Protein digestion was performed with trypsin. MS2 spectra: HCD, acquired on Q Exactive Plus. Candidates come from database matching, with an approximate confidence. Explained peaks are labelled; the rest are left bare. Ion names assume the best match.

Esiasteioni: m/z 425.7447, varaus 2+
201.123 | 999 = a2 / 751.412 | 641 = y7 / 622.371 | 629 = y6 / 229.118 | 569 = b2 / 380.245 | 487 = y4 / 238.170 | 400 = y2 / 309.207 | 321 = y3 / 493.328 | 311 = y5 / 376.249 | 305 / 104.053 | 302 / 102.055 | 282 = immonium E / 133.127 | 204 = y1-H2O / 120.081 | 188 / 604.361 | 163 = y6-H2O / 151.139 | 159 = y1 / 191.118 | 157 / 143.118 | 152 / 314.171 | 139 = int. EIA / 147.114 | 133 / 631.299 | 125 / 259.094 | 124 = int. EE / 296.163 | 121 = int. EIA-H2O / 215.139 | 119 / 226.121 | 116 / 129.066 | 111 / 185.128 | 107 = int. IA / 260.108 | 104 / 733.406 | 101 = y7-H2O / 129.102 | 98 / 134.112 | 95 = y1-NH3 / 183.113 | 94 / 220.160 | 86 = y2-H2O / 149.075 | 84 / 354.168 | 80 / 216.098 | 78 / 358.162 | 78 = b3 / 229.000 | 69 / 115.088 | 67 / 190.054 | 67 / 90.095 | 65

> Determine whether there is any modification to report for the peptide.
Yes, it bears a SILAC label on K8.

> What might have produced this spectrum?
1. VEEIAASK(+4) (confident, 99%)

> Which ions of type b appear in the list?
b2 and b3.